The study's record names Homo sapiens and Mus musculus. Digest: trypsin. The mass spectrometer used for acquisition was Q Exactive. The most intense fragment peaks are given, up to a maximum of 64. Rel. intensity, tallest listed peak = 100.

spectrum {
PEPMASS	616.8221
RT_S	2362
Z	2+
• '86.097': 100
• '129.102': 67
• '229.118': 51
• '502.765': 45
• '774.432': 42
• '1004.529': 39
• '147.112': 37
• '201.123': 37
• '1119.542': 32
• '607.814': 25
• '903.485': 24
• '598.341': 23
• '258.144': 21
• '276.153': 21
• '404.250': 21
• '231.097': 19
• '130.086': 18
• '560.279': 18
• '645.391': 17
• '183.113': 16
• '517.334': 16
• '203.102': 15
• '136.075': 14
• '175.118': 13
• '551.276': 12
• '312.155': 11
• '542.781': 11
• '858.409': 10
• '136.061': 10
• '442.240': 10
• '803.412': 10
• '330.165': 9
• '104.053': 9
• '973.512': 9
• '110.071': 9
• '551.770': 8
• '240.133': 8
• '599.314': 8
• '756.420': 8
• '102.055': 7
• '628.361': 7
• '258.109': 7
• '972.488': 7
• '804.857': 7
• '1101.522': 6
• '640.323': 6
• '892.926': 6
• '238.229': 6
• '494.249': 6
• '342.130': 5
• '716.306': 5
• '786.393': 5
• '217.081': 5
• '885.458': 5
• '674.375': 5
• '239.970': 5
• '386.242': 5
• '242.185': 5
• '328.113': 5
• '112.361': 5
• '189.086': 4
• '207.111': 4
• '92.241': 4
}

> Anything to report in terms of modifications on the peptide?
No modifications to list.

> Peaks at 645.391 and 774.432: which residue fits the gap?
With a residue mass of 129.043, glutamate (E) matches the gap of 129.041.

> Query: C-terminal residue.
It is lysine (K).

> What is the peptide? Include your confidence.
LDTEEQLKEK
Confidence in the match: high, 99%

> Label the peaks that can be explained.
- y1, 147.11
- y2, 276.15
- y3, 404.25
- y4, 517.33
- y5, 645.39
- y6, 774.43
- y7, 903.49
- y8, 1004.53
- y8^2, 502.77
- y9, 1119.54
- y9^2, 560.28
- b2, 229.12
- b3, 330.17
- b6, 716.31
- y1-H2O, 129.10
- y1-NH3, 130.09
- y2-H2O, 258.14
- y3-H2O, 386.24
- y5-NH3, 628.36
- y6-H2O, 756.42
- y7-H2O, 885.46
- y8-NH3^2, 494.25
- y9-H2O^2, 551.28
- y9-NH3^2, 551.77
- b3-H2O, 312.16
- a2, 201.12
- prec-H2O^2, 607.81
- int DT-CO, 189.09
- int TE-CO, 203.10
- int DT, 217.08
- int TE, 231.10
- int LK, 242.19
- int EQ, 258.11
- L/I immonium, 86.10
- E immonium, 102.06

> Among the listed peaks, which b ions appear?
b2, b3 and b6.

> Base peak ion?
m/z 86.097 corresponds to L/I immonium, i.e. the immonium ion of leucine or isoleucine.

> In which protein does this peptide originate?
Polyribonucleotide nucleotidyltransferase 1, mitochondrial (PNPT1, Q8TCS8, Homo sapiens), residues 318 to 327.